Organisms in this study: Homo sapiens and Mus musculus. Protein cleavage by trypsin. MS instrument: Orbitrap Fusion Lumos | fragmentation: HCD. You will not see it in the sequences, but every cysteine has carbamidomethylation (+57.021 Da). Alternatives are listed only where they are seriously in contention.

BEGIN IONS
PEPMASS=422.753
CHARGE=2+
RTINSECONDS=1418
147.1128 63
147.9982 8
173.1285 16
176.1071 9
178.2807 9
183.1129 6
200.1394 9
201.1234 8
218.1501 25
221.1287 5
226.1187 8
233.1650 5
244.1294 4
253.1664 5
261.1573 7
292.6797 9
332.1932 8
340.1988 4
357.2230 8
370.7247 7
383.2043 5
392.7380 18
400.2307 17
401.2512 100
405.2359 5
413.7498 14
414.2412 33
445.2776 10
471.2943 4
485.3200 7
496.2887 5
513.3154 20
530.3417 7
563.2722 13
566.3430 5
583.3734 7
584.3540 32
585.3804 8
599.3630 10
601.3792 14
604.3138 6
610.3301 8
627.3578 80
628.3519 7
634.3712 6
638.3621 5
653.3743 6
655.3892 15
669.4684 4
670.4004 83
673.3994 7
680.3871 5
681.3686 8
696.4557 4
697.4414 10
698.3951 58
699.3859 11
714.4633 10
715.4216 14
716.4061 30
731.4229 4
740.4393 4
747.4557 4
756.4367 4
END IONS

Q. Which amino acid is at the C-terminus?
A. Residue: lysine (K).

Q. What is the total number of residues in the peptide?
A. Residues: 7.

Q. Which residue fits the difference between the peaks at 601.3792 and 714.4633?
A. Observed 113.0841, residue mass 113.0841, matched to leucine or isoleucine (L/I).

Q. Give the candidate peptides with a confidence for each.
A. (carb)-SLRLNAK - highly likely

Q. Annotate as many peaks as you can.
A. 147.1128 -> y1 | 218.1501 -> y2 | 332.1932 -> y3 | 445.2776 -> y4 | 601.3792 -> y5 | 714.4633 -> y6 | 244.1294 -> b2 | 400.2307 -> b3 | 513.3154 -> b4 | 627.3578 -> b5 | 698.3951 -> b6 | 200.1394 -> y2-H2O | 201.1234 -> y2-NH3 | 584.3540 -> y5-NH3 | 292.6797 -> y5-NH3²⁺ | 697.4414 -> y6-NH3 | 226.1187 -> b2-H2O | 383.2043 -> b3-NH3 | 496.2887 -> b4-NH3 | 610.3301 -> b5-NH3 | 680.3871 -> b6-H2O | 681.3686 -> b6-NH3 | 485.3200 -> a4 | 599.3630 -> a5 | 670.4004 -> a6 | 413.7498 -> precursor-H2O²⁺ | 414.2412 -> precursor-NH3²⁺

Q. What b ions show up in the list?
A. b2, b3, b4, b5 and b6.

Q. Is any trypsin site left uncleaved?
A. 1, namely after R3.

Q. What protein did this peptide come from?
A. HAUS augmin-like complex subunit 3 (HAUS3, Q68CZ6, Homo sapiens), residues 134 to 140.

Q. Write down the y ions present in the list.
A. y1, y2, y3, y4, y5 and y6.